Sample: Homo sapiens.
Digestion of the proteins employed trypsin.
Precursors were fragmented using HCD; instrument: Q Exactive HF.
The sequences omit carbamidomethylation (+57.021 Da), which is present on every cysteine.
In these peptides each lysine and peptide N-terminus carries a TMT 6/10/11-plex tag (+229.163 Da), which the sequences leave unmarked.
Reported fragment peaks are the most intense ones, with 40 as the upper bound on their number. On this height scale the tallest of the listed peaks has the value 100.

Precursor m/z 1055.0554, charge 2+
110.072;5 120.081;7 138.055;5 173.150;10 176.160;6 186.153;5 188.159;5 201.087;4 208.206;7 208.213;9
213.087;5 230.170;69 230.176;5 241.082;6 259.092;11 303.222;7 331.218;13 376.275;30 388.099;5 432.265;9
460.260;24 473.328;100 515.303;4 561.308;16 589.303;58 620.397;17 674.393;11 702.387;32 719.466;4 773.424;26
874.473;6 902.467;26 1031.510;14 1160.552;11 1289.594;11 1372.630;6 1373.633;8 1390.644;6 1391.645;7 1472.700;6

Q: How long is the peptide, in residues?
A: Its length is 14 residues.

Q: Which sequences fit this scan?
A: TEEIAEEEETVFPK
Confidence in the match: 99%

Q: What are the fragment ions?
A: immonium F at 120.081, int. AE at 201.087, intact tag at 230.170, int. EE-H2O at 241.082, int. EE at 259.092, a1 at 303.222, b1 at 331.218, y1 at 376.275, a2 at 432.265, b2 at 460.260, y2 at 473.328, a3 at 561.308, b3 at 589.303, y3 at 620.397, a4 at 674.393, b4 at 702.387, y4 at 719.466, b5 at 773.424, a6 at 874.473, b6 at 902.467, b7 at 1031.510, b8 at 1160.552, b9 at 1289.594, b10-H2O at 1372.630, b10-H2O 13C at 1373.633, b10 at 1390.644, b10 13C at 1391.645